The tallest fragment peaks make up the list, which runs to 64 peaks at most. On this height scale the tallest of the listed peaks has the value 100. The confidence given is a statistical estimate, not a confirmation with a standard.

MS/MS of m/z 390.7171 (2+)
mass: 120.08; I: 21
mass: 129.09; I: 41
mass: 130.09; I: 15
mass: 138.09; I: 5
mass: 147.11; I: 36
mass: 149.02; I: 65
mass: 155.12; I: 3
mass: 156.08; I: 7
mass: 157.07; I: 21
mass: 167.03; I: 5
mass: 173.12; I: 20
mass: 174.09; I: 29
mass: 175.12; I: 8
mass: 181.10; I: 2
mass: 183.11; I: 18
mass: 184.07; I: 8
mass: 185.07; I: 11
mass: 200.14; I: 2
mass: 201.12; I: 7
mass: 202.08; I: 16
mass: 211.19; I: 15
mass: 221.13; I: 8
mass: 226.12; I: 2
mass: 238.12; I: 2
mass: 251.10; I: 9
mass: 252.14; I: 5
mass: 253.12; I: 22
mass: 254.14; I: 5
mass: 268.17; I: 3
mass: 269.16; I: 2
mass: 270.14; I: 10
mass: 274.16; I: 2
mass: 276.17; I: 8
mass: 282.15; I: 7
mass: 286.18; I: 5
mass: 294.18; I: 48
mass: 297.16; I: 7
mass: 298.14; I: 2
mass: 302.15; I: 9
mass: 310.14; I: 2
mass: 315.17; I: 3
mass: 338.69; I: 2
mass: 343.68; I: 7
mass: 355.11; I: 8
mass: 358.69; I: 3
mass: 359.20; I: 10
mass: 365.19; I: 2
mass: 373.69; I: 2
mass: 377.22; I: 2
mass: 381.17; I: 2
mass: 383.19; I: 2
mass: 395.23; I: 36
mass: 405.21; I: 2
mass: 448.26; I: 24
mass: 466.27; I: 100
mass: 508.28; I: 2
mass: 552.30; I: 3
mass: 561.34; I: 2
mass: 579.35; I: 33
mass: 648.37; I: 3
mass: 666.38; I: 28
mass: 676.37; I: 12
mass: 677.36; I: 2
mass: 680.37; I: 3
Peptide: NSIATFK (confidence 99%)
Calculated monoisotopic mass: 779.4178 Da
Explained intensity: 56%
Cleavages seen: 6 of 6
Protein: Large ribosomal subunit protein uL5 (rplE, Q57CS0)
Position in protein: 78-84
Precursor neutral mass: 779.420 Da
Interpreted peaks: y1 = 147.11, y2 = 294.18, y3 = 395.23, y4 = 466.27, y5 = 579.35, y6 = 666.38, b2 = 202.08, b3 = 315.17, y1-NH3 = 130.09, y2-H2O = 276.17, y3-H2O = 377.22, y4-H2O = 448.26, y6-H2O = 648.37, b2-H2O = 184.07, b3-H2O = 297.16, b3-NH3 = 298.14, a2 = 174.09, internal SI-H2O = 183.11, internal SI = 201.12, internal IAT-H2O = 268.17, internal IAT = 286.18, F immonium = 120.08

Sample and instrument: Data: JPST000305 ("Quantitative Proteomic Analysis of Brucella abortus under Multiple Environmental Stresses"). Sampled organism(s): Brucella abortus. Conditions of this sample: strain: 104-M; material: cells. Proteins were cut into peptides with trypsin. Acquired on Q Exactive.